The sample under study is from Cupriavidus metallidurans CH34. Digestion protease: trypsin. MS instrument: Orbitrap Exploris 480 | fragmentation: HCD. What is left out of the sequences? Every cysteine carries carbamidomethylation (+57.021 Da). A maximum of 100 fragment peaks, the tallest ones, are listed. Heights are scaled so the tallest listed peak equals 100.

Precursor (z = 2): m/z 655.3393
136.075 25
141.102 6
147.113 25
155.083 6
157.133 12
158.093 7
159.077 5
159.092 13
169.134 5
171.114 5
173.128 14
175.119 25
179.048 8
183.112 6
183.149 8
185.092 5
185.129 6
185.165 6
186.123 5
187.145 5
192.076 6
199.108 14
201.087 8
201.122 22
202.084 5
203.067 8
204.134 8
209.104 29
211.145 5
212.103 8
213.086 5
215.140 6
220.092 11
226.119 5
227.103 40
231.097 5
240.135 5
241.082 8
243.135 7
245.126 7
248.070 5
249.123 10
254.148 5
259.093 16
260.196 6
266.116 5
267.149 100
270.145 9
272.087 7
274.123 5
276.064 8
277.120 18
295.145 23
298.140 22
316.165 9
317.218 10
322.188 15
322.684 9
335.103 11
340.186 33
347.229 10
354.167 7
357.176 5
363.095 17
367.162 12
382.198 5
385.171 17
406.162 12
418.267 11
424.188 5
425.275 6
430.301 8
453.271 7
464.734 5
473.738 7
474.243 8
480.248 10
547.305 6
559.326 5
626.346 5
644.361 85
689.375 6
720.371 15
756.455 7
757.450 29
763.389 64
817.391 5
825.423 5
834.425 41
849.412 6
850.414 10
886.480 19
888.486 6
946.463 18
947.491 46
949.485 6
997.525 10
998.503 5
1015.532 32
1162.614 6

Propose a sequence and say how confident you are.
FFEELPEASLK [99%]

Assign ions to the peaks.
y1 (147.113), y2 (260.196), a2 (267.149), b2 (295.145), internal PEA (298.140), y6++ (322.684), internal ELP (340.186), y3 (347.229), internal PEAS (385.171), internal FEE (406.162), y4 (418.267), b3 (424.188), y5 (547.305), y6-H2O (626.346), y6 (644.361), y7 (757.450), y8 (886.480), y9-H2O (997.525), y9-NH3 (998.503), y9 (1015.532)

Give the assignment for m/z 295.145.
m/z 295.145, ion b2, the first 2 residues (FF), charge 1+.

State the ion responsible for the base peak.
The peak at m/z 267.149 is a2: the first 2 residues (FF), charge 1+, minus CO.

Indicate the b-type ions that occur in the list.
b2 and b3.

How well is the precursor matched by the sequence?
m/z (calc) = 655.3374; error = +3.0 ppm.